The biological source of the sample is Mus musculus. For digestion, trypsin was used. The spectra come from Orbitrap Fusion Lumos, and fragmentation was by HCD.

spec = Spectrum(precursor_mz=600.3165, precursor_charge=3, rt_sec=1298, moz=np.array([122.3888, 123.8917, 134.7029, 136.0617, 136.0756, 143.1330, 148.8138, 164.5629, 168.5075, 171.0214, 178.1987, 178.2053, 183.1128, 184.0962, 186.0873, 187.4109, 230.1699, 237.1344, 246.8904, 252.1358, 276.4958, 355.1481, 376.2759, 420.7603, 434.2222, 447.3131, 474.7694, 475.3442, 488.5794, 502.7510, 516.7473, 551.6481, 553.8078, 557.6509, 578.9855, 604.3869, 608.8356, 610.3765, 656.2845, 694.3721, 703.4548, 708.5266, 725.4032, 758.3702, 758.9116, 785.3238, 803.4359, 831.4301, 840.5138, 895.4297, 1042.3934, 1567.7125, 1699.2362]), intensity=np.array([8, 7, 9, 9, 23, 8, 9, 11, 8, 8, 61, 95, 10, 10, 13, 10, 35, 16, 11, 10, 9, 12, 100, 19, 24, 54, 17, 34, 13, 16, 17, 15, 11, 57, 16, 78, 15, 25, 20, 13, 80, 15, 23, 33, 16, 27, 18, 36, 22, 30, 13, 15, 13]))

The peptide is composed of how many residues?
The peptide has 12 residues.

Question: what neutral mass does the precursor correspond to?
That works out to 1797.928 Da: (m/z − 1.00728) × 3.

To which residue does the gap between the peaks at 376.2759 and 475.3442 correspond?
A gap of 99.0683 fits valine (V), residue mass 99.0684.

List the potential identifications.
(tmt)-M(ox)GM(ox)PSGHHVEVK(tmt) [almost certain, 99%]

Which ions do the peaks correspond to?
cleaved tag 230.1699
y1 376.2759
y5++ 420.7603
b2 434.2222
y2 475.3442
parent-CH4SO+++ 578.9855
y3 604.3869
y4 703.4548
b6-CH4SO 758.3702
y5 840.5138
b7-CH4SO 895.4297

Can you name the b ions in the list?
b2.

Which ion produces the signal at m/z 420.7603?
The peak at m/z 420.7603 is assigned to y5++, which represents the last 5 residues (HVEVK), charge 2+.

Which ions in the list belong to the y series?
y1, y2, y3, y4 and y5.